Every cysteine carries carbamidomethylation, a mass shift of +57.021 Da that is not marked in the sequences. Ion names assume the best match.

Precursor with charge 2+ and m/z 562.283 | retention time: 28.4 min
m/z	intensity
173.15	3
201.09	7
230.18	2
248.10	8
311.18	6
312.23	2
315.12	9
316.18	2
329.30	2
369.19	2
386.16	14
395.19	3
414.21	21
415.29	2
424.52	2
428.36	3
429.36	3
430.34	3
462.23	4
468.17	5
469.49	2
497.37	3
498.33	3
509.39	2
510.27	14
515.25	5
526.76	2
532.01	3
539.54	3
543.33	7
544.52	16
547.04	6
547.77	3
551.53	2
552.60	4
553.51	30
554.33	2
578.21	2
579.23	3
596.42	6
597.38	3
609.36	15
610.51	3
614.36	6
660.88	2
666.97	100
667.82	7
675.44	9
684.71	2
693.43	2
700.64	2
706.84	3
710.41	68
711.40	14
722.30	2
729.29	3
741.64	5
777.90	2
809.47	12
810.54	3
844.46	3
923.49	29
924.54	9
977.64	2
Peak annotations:
a2+: 173.15
b2+: 201.09
y2-H2O+: 230.18
y2+: 248.10
b3+: 315.12
a4+: 386.16
y3+: 395.19
b4+: 414.21
b4+ iso1: 415.29
y8++: 462.23
y4+: 510.27
b5+: 515.25
y9++: 526.76
precursor-H2O++: 553.51
y5+: 609.36
y5+ iso1: 610.51
b6+: 614.36
y6+: 710.41
y6+ iso1: 711.40
b7+: 729.29
y7+: 809.47
y7+ iso1: 810.54
y8+: 923.49
y8+ iso1: 924.54
Likeliest peptide: AENVTVDFTK
Reliability: 99%
Molecular formula: C49H78N12O18; Calculated mass: 1122.5557 Da; Intensity explained: 54%; Bond coverage: 8 of 9; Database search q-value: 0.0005; Protein: Dihydrolipoyl dehydrogenase (pdhD, P21880); Measured neutral mass: 1122.551 Da; Order not fixed by the main ion series: T9-K10

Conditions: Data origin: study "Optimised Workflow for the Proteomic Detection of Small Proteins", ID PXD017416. Taxon: Bacillus subtilis subsp. subtilis str. 168. Conditions of this sample: strain: 168 trp+; material: cells (intracellular proteins); extract: Lys-C digest; method: LTQ Orbitrap Elite, CID. Tandem mass spectra were obtained by CID. Fragment tolerance: 0.5 m/z.